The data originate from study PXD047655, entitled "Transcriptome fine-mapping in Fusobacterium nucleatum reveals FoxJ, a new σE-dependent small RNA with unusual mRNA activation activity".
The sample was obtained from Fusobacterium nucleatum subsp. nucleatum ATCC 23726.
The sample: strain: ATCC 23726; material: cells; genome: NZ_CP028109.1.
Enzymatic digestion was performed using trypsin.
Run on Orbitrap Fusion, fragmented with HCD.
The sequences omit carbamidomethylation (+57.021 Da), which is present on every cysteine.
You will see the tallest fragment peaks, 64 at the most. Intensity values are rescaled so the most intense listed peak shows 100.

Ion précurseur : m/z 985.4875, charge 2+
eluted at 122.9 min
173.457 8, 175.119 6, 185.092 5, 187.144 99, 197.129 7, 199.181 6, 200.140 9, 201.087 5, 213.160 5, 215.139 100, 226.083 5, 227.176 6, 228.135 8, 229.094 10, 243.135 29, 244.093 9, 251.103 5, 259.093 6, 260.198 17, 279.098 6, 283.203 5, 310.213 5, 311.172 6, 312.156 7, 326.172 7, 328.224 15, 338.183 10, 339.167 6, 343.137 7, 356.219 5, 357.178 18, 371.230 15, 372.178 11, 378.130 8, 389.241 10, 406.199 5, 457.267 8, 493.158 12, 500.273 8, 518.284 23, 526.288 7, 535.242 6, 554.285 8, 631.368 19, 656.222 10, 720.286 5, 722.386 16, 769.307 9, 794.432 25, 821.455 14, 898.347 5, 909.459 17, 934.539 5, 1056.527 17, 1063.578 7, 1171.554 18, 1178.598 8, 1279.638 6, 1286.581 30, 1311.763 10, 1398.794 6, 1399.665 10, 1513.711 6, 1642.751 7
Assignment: TLLENLDDFDYLEEIK (99%)
PTMs: none
Molecular formula: C89H136N18O32
Share of listed intensity explained: 77%
Bonds covered: 13 of 15
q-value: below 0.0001
Taxon: Fusobacterium nucleatum
Order not shown by the fragments: T1-L2, I15-K16
Interpreted peaks: b2 215.139, a2 187.144, y10 1286.581, int(LE) 243.135, y6 794.432, y4 518.284, y5 631.368, y9 1171.554, int(LEN) 357.178, y2 260.198, y8 1056.527, y7 909.459, y3-H2O 371.230, b3 328.224, int(DDFD) 493.158, int(LEE) 372.178, y11 1399.665, y3 389.241, int(NL-CO) 200.140, int(EN) 244.093, int(DDF) 378.130, int(NL) 228.135, b4 457.267, y4-H2O 500.273, b5-NH3 554.285, y13 1642.751, b2-H2O 197.129, int(EE) 259.093, int(DY) 279.098, int(LL-CO) 199.181, int(LL) 227.176, int(YLEE) 535.242, y12 1513.711, int(LEN-H2O) 339.167, b3-H2O 310.213, int(EN-H2O) 226.083, int(LLE) 356.219, int(YLE) 406.199, int(DY-CO) 251.103